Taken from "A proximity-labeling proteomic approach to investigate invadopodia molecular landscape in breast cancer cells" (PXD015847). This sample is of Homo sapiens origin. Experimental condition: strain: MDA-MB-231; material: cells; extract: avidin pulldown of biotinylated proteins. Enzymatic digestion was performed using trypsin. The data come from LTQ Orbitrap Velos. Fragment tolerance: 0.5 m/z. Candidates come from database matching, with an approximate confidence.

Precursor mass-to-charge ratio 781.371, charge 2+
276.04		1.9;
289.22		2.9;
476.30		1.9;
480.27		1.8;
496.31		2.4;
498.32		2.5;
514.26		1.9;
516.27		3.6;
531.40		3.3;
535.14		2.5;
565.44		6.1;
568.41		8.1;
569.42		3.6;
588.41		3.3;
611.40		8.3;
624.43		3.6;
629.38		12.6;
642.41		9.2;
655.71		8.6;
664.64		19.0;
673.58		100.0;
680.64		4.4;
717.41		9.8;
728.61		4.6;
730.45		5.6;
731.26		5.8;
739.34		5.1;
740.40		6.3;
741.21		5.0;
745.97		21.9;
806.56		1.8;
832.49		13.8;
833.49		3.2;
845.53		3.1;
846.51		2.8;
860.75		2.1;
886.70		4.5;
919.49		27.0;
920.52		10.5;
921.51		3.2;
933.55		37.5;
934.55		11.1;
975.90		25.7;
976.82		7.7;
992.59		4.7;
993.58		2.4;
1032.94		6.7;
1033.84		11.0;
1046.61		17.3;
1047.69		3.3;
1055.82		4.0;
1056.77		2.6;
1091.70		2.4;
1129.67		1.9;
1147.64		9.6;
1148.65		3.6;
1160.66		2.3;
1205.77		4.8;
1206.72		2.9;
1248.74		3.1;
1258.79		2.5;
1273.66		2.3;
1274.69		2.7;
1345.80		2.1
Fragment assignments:
- 673.58: y11++
- 933.55: y7+
- 664.64: y11-H2O++
- 1046.61: y8+
- 832.49: y6+
- 629.38: b6+
- 934.55: y7+ isotope
- 717.41: y5+
- 1147.64: y9+
- 611.40: b6-H2O+
- 730.45: b7+
- 516.27: b5+
- 1148.65: y9+ isotope
- 531.40: y4+
- 1047.69: y8+ isotope
- 833.49: y6+ isotope
- 1248.74: y10+
- 845.53: b8+
- 289.22: y2+
- 498.32: b5-H2O+
- 1160.66: b10+
- 1273.66: b11+
- 1345.80: y11+
- 1129.67: y9-H2O+
Likeliest peptide: TDPTTLTDE(+57.02)EINR
Certainty: 50%
Other contenders: TDPTTLTDEE(+57.02)INR, probability 20%
Neutral mass: 1560.727 Da